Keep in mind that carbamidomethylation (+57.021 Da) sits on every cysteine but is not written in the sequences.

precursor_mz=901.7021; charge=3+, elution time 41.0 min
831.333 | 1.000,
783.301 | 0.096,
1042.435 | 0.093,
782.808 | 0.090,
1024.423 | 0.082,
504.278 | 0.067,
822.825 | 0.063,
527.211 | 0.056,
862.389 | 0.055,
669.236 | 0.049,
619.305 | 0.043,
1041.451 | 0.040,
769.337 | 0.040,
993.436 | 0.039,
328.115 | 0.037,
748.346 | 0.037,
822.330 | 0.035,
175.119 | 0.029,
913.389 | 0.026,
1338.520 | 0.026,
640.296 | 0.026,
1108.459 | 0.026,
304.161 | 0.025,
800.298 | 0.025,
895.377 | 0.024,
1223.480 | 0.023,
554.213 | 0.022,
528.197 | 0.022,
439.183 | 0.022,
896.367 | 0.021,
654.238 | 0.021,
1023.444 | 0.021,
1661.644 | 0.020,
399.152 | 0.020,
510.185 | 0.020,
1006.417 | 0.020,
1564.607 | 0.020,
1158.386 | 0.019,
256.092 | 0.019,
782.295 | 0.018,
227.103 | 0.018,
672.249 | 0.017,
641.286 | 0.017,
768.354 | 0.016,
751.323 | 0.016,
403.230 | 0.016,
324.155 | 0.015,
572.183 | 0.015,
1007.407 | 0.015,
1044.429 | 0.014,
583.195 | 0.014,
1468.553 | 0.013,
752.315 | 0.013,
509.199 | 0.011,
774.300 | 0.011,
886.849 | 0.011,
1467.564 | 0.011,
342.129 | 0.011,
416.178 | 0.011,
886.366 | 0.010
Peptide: GSEPDDAQLQ[Deamidated]PPEDDDMNEDTVER
Confidence: 80%
Also possible: GSEPDDAQLQPPEDDDMNEDTVER as its M+1 isotope, probability 15%
The extra dalton could be deamidation or an isotope peak.
Protein: RELT-like protein 2 (RELL2, Q8NC24)
Explained peaks, assuming the first: y1 at 175.119, int EP at 227.103, b3-18 at 256.092, y2 at 304.161, int Q[Deamidated]PP at 324.155, int PDD at 328.115, int EPD at 342.129, int PDDA at 399.152, y3 at 403.230, int PPED at 439.183, y4 at 504.278, int PDDAQ at 527.211, int PPEDD at 554.213, int PEDDD at 572.183, b6-18 at 583.195, y5 at 619.305, int PDDAQL at 640.296, b7-18 at 654.238, int PPEDDD at 669.236, b7 at 672.249, y6 at 748.346, y13-17^2+ at 774.300, b8-18 at 782.295, y13^2+ at 782.808, b8 at 800.298, y14-18^2+ at 822.330, y14-17^2+ at 822.825, y14^2+ at 831.333, y7 at 862.389, y15-18^2+ at 886.849, b9-18 at 895.377, b9-17 at 896.367, b9 at 913.389, y8 at 993.436, b10-18 at 1024.423, b10 at 1042.435, y9 at 1108.459, y10 at 1223.480, y11 at 1338.520, y12 at 1467.564, y13 at 1564.607, y14 at 1661.644

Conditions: Sample origin: Homo sapiens. Digestion: trypsin. The spectra were recorded with HCD fragmentation.